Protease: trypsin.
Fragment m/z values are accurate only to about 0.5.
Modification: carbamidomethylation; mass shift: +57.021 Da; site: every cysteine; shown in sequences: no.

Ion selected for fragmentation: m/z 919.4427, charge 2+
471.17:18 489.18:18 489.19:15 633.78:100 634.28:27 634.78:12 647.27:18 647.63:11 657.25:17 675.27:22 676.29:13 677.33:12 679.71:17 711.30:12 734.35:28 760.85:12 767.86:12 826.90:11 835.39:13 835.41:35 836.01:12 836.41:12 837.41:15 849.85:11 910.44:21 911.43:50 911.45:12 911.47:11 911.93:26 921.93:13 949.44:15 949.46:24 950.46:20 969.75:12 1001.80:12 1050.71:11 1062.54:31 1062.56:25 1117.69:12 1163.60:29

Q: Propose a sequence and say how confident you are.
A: TMAGGAWTLNTGNSTTVR (99%)

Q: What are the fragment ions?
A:
471.17  b6-H2O
489.18  b6
647.27  a7
657.25  b7-H2O
675.27  b7
677.33  y6
734.35  y7
767.86  y15++
835.41  y8
910.44  precursor-H2O++
911.43  precursor-NH3++
949.46  y9
1062.54  y10
1163.60  y11

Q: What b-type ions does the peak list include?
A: b6 and b7.